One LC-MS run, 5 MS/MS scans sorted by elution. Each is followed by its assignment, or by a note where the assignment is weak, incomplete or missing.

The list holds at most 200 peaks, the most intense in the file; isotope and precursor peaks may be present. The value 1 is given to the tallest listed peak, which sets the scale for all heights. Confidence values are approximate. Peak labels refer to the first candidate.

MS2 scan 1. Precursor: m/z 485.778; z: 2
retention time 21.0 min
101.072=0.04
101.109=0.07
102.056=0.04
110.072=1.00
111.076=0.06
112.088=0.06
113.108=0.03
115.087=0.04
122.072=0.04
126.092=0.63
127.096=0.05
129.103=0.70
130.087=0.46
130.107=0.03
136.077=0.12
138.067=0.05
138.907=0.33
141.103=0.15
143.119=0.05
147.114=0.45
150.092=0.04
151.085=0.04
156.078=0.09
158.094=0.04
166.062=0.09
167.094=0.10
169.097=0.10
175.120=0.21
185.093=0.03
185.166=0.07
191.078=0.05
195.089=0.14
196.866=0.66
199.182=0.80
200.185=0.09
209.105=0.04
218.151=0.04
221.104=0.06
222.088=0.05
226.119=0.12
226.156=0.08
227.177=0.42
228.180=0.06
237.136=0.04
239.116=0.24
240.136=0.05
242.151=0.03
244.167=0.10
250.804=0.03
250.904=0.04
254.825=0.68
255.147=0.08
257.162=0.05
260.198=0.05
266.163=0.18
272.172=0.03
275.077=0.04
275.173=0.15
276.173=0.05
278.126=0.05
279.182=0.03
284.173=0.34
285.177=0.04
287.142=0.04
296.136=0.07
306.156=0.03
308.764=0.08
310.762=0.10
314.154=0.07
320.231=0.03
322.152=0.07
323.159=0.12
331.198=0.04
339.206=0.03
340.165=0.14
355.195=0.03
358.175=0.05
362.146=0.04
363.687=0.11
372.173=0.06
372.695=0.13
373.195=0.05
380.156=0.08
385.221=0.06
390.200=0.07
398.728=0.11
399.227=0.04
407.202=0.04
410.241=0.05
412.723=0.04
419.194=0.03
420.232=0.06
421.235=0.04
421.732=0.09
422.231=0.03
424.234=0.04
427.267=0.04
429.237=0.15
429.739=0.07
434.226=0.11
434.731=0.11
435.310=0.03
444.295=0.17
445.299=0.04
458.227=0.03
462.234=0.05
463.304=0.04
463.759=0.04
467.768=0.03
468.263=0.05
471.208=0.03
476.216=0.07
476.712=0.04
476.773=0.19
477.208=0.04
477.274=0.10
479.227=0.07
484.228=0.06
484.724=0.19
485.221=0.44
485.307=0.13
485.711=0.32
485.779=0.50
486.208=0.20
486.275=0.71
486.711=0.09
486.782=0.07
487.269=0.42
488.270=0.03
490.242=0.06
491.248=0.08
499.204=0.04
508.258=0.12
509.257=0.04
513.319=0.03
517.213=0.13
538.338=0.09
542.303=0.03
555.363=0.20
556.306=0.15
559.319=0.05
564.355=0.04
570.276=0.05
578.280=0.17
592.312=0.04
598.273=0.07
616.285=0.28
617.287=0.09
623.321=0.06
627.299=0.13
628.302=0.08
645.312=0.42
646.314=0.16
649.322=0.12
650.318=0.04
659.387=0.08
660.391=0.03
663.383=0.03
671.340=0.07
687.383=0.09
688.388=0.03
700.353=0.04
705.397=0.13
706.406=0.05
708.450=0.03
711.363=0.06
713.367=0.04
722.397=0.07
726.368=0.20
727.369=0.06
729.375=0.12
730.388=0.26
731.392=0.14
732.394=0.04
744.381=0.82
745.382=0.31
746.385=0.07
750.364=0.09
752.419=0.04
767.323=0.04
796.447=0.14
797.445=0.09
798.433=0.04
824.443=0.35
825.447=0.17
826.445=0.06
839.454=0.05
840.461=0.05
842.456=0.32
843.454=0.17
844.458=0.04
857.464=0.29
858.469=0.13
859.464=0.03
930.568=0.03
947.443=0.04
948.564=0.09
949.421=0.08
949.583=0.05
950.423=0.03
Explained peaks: no ion series assigned
Proposed sequence: no reliable match

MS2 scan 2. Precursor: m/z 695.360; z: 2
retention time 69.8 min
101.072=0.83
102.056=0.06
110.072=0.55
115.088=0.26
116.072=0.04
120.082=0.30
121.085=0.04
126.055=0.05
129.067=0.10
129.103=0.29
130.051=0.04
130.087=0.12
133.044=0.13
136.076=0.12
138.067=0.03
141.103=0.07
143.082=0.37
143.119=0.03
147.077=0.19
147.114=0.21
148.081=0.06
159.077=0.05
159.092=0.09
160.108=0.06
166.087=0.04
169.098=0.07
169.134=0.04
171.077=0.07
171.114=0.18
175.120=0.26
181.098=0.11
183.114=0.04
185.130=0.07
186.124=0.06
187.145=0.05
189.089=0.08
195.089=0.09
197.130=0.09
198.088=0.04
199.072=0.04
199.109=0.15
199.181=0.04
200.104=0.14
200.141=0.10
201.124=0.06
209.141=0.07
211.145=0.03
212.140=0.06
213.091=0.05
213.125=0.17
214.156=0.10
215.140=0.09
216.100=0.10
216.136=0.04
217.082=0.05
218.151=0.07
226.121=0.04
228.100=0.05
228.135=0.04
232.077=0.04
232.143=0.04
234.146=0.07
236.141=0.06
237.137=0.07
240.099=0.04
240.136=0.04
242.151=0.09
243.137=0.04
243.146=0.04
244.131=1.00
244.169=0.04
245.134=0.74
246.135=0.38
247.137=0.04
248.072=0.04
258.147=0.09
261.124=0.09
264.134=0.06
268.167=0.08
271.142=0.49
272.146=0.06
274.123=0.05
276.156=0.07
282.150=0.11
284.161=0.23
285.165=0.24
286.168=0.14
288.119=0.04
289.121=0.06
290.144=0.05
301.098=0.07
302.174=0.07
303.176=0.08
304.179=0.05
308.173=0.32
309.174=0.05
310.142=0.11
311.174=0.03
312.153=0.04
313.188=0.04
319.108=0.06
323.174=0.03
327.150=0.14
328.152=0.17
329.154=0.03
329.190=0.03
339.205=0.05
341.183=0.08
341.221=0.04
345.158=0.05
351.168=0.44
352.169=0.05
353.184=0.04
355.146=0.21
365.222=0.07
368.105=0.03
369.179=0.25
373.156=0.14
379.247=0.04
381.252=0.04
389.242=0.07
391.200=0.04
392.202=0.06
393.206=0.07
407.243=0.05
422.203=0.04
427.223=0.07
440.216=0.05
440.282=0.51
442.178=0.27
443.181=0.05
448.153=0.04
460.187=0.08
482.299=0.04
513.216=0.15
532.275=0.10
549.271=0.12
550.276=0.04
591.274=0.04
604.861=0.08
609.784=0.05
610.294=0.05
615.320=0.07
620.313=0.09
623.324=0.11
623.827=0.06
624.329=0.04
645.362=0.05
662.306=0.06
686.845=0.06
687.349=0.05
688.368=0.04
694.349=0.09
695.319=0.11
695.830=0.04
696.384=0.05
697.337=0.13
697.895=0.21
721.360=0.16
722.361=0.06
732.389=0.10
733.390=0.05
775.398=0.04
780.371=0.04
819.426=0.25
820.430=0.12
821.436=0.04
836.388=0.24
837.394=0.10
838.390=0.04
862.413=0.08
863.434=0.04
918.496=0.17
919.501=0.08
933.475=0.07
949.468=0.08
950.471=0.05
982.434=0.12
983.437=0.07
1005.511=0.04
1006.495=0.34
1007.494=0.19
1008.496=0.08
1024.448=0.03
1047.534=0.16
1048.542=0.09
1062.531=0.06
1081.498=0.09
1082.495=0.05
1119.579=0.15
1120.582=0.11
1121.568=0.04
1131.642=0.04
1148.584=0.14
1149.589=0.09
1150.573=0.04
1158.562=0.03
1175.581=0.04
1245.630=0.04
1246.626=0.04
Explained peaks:
immonium Q: 101.072
immonium E: 102.056
a2: 115.088
y1-18: 129.103
y1-17: 130.087
immonium C(cam): 133.044
b2: 143.082
y1: 147.114
a3: 243.146
y2-18: 258.147
b3: 271.142
b3+i: 272.146
y2: 276.156
y3: 389.242
y4: 549.271
y4+i: 550.276
y11-18^2: 615.320
y5: 620.313
prec-17^2: 686.845
prec-17^2+i: 687.349
y6: 721.360
y6+i: 722.361
y7: 836.388
y7+i: 837.394
y7+2i: 838.390
y8: 949.468
y8+i: 950.471
y9: 1006.495
y9+i: 1007.494
y9+2i: 1008.496
y10: 1119.579
y10+i: 1120.582
Proposed sequence: AAQLGLN(deam)TAC(cam)IEK
ID confidence: 99%
Could also be: nothing close

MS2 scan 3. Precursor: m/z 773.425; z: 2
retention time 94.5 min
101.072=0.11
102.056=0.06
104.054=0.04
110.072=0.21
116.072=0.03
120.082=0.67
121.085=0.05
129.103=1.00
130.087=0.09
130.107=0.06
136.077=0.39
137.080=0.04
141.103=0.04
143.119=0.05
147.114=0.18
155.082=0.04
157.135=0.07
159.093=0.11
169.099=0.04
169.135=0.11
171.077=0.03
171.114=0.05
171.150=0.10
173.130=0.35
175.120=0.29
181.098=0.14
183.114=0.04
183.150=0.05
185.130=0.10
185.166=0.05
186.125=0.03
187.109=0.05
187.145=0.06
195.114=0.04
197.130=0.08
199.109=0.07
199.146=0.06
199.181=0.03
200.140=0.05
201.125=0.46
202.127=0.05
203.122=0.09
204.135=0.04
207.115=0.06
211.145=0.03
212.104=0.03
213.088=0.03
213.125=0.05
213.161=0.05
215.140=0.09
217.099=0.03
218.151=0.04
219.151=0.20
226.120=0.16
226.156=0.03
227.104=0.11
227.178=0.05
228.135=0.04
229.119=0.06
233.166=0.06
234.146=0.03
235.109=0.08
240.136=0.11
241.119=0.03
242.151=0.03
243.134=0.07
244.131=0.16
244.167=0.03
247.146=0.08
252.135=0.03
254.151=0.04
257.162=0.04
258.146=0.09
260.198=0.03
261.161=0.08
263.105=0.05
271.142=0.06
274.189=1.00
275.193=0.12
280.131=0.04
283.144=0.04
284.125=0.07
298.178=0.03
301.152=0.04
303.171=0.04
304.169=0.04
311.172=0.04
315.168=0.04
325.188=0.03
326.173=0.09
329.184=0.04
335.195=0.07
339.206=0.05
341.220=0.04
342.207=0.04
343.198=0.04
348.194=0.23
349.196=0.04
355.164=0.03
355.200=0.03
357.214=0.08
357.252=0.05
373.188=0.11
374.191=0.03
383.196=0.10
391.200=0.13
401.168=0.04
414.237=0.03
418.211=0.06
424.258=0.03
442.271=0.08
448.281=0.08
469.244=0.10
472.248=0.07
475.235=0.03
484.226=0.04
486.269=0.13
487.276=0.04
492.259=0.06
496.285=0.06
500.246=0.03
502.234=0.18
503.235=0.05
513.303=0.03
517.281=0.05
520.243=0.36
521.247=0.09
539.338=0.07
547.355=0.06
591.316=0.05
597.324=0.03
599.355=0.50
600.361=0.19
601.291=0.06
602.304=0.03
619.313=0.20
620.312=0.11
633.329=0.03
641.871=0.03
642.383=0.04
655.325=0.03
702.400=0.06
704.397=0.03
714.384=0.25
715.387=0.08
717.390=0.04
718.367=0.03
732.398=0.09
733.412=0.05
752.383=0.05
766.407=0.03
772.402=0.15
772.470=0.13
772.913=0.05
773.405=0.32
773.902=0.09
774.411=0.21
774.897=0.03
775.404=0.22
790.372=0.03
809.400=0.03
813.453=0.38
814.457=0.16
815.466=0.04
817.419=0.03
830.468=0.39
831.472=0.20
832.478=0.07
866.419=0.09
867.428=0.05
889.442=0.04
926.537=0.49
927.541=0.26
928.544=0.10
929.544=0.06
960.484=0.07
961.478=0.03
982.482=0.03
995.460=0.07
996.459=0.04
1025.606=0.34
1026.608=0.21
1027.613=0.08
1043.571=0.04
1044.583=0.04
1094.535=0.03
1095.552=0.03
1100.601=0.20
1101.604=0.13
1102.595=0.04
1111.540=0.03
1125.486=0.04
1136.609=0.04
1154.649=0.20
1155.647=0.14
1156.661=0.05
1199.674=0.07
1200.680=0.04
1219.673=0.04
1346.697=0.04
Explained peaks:
immonium E: 102.056
immonium F: 120.082
immonium F+i: 121.085
y1: 175.120
a2: 235.109
y2-17: 257.162
b2: 263.105
y2: 274.189
y2+i: 275.193
internal DLP: 326.173
internal KEV-18: 339.206
internal EVI: 342.207
internal KEV: 357.214
b3-18: 373.188
b3-18+i: 374.191
b3: 391.200
y4-17: 469.244
y4: 486.269
y4+i: 487.276
b4-18: 502.234
b4-18+i: 503.235
y9^2: 513.303
b4: 520.243
b4+i: 521.247
a5: 591.316
y5: 599.355
y5+i: 600.361
b5: 619.313
b5+i: 620.312
y11^2: 641.871
y6: 714.384
y6+i: 715.387
b6: 732.398
y7: 813.453
y7+i: 814.457
y7+2i: 815.466
y8: 926.537
y8+i: 927.541
y8+2i: 928.544
y8+3i: 929.544
y9: 1025.606
y9+i: 1026.608
y9+2i: 1027.613
y10: 1154.649
y10+i: 1155.647
Proposed sequence: FDKEVIVDLPDVR with an M+1 precursor
ID confidence: 99%
Could also be: nothing close

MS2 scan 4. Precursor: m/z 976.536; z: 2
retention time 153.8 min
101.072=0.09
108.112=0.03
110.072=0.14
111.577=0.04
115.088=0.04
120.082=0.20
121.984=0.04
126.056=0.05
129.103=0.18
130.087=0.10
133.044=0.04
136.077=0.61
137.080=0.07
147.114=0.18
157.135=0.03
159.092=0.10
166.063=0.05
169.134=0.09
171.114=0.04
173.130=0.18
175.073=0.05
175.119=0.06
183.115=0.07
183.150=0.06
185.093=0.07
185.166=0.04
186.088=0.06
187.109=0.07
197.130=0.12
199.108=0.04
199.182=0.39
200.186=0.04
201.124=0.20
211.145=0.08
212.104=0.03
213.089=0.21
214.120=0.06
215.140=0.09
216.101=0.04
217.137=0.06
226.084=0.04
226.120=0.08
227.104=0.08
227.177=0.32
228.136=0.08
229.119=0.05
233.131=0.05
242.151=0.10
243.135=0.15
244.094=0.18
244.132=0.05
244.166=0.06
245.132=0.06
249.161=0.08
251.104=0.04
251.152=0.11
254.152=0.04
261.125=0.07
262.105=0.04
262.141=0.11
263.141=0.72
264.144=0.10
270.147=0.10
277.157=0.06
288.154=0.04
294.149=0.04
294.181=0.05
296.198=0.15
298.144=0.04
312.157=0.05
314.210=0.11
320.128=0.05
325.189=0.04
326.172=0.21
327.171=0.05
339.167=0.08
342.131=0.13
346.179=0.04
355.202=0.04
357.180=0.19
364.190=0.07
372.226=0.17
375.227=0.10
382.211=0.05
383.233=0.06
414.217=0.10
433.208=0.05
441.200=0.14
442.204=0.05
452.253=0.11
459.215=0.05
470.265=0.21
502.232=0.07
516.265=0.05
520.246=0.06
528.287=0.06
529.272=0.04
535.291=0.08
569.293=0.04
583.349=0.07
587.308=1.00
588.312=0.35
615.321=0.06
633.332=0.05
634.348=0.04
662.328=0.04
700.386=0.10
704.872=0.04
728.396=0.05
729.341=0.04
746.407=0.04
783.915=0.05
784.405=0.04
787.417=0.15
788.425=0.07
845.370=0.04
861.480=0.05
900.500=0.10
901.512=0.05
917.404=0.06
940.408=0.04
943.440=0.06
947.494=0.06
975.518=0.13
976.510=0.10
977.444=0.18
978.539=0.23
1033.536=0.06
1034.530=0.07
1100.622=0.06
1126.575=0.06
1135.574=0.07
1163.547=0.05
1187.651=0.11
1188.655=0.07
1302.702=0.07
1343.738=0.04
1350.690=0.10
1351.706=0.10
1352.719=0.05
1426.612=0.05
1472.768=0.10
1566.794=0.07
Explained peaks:
y1-18: 129.103
y1-17: 130.087
immonium Y: 136.077
immonium Y+i: 137.080
y1: 147.114
a2: 199.182
a2+i: 200.186
b2: 227.177
internal SSS-18: 244.094
y2-18: 244.132
internal SSS: 262.105
y2: 262.141
b3-18: 296.198
b3: 314.210
internal IPD: 326.172
internal SIY-18: 346.179
internal SIY: 364.190
y3: 375.227
b4-18: 383.233
internal PDID: 441.200
internal PDID+i: 442.204
b5-18: 470.265
y5-18: 569.293
b6-18: 583.349
y5: 587.308
y5+i: 588.312
y6: 700.386
b7-18: 746.407
y7: 787.417
y7+i: 788.425
y8: 900.500
y10: 1100.622
y11: 1187.651
y11+i: 1188.655
y12: 1350.690
Proposed sequence: LISSSIYSSLLSIPDIDK with an M+1 precursor
ID confidence: 99%
Could also be: nothing close

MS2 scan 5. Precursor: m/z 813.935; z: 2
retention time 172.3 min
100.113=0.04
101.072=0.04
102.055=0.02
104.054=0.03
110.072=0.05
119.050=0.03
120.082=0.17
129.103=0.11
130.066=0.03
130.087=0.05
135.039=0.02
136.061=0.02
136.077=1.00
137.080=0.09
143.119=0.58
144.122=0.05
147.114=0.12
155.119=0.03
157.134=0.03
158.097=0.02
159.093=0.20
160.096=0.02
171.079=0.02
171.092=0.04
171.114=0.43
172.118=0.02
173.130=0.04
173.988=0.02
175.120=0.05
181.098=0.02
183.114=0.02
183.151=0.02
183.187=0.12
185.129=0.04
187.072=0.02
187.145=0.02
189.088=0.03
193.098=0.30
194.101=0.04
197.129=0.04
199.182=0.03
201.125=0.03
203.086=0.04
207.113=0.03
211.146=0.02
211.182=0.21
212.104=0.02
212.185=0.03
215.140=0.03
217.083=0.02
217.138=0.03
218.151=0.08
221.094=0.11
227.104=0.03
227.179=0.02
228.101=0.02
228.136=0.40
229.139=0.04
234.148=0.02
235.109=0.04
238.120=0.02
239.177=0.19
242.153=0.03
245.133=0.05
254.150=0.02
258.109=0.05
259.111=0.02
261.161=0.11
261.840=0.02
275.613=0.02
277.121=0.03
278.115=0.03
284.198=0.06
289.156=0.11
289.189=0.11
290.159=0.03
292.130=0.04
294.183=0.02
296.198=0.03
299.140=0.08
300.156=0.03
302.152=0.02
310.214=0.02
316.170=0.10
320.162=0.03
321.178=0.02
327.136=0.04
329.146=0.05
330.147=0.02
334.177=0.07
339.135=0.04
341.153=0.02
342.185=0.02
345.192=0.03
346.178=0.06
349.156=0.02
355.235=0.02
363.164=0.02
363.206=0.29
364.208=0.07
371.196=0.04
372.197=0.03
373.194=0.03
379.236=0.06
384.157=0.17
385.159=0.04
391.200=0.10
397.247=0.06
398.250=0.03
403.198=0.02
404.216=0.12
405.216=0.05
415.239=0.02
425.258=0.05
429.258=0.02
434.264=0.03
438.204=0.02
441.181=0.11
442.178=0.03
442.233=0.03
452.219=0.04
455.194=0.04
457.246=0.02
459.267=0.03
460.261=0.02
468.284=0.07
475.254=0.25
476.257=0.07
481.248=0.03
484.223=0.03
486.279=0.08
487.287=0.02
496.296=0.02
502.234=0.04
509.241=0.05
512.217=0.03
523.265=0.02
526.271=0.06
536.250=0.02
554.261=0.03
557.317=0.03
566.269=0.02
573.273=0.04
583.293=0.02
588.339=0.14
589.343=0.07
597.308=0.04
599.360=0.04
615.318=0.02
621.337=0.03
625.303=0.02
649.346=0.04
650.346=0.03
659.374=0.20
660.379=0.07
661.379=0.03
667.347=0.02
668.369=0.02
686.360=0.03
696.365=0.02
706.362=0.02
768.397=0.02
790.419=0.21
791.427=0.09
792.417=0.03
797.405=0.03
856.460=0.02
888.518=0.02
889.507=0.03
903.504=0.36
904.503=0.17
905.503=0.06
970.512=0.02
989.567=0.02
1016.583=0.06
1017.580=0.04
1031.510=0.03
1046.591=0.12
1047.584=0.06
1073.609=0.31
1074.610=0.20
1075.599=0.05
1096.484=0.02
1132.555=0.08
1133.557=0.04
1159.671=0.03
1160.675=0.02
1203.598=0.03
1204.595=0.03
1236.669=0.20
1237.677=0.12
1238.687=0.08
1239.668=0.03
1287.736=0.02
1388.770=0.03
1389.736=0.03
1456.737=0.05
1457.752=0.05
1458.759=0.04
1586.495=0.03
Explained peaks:
immonium M: 104.054
y1-18: 129.103
y1-17: 130.087
immonium Y: 136.077
immonium Y+i: 137.080
a2: 143.119
a2+i: 144.122
y1: 147.114
internal AI-28: 157.134
b2: 171.114
b2+i: 172.118
internal AI: 185.129
internal AD: 187.072
internal GY-28: 193.098
internal GY-28+i: 194.101
internal IL-28: 199.182
y2-17: 201.125
internal MA: 203.086
internal LM-28: 217.138
y2: 218.151
internal GY: 221.094
internal IL: 227.179
b3: 228.136
b3+i: 229.139
internal LM: 245.133
internal ADA: 258.109
internal ADA+i: 259.111
internal GIL: 284.198
y3: 289.189
internal YY-28: 299.140
internal IAD: 300.156
internal LMA: 316.170
internal VGY: 320.162
internal YY: 327.136
internal ADAA: 329.146
internal ADAA+i: 330.147
internal YGI: 334.177
a4: 363.206
a4+i: 364.208
internal AIAD: 371.196
internal GYY: 384.157
internal GYY+i: 385.159
b4: 391.200
y4: 404.216
y4+i: 405.216
internal GILM: 415.239
internal ILMA: 429.258
internal GYYG: 441.181
y5-18: 457.246
y5: 475.254
y5+i: 476.257
a5: 526.271
b5-18: 536.250
b5: 554.261
y6: 588.339
y6+i: 589.343
y7: 659.374
y7+i: 660.379
y7+2i: 661.379
b7-18: 706.362
y8: 790.419
y8+i: 791.427
y9: 903.504
y9+i: 904.503
y9+2i: 905.503
y10: 1016.583
y10+i: 1017.580
y11: 1073.609
y11+i: 1074.610
y12: 1236.669
y12+i: 1237.677
y12+2i: 1238.687
Proposed sequence: AVGYYGILMAIADAAK
ID confidence: 99%
Could also be: nothing close

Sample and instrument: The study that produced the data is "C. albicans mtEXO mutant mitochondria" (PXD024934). Sample source (organism): Candida albicans. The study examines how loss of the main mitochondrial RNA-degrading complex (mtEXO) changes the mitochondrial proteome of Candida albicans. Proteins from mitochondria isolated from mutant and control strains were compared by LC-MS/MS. Recorded for this sample: material: isolated mitochondria; extract: FASP trypsin digest. The protease used was trypsin. The instrument in this experiment was LTQ Orbitrap Elite; ions were fragmented by HCD.